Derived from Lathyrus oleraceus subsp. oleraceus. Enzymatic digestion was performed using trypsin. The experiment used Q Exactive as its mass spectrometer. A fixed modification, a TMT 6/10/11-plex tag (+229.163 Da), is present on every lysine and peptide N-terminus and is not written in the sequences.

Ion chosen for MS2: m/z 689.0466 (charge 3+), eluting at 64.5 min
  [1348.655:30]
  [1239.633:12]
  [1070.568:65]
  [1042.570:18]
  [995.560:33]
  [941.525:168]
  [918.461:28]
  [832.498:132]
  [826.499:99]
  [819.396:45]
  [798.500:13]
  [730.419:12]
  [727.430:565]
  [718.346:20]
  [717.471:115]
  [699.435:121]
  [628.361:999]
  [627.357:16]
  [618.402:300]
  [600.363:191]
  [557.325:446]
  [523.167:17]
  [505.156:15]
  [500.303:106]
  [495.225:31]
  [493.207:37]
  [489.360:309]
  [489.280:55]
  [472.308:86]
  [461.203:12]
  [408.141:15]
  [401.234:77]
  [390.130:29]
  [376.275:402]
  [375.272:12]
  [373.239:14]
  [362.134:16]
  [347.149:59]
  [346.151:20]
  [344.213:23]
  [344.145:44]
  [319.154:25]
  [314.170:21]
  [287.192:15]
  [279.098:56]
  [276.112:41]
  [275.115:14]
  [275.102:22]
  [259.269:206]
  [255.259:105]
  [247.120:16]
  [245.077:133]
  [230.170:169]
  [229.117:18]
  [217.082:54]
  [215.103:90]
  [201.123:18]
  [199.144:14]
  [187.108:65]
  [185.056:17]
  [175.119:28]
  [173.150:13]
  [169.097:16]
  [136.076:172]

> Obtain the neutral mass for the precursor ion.
Mass (neutral) 2064.118 Da, computed as (m/z − 1.00728) × 3.

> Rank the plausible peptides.
  GGGVGAVVDEYDVELK - confident

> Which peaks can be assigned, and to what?
136.076: immonium Y, 187.108: int VD-CO, 199.144: int VV, 201.123: int VE-CO, 215.103: int VD, 217.082: int DE-CO, 229.117: int VE, 230.170: tag ion, 245.077: int DE, 279.098: int YD, 287.192: b_1, 314.170: int VVD, 344.145: int VDE, 344.213: b_2, 373.239: a_3, 376.275: y_1, 390.130: int DEY-H2O, 401.234: b_3, 408.141: int DEY, 472.308: a_4, 489.280: y_6-H2O++, 489.360: y_2, 500.303: b_4, 523.167: int DEYD, 557.325: b_5, 600.363: a_6, 618.402: y_3, 628.361: b_6, 699.435: a_7, 717.471: y_4, 727.430: b_7, 798.500: a_8, 826.499: b_8, 832.498: y_5, 941.525: b_9, 995.560: y_6, 1042.570: a_10, 1070.568: b_10, 1239.633: y_8, 1348.655: b_12

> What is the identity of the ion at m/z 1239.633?
m/z 1239.633 is y_8: the last 8 residues (DEYDVELK), charge 1+.

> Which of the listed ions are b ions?
b1, b2, b3, b4, b5, b6, b7, b8, b9, b10 and b12.

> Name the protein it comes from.
Uncharacterized protein (KIW84_015425, A0A9D5BQR4, Pisum sativum), residues 320 to 335; the same sequence is also encoded elsewhere (other genes: 1).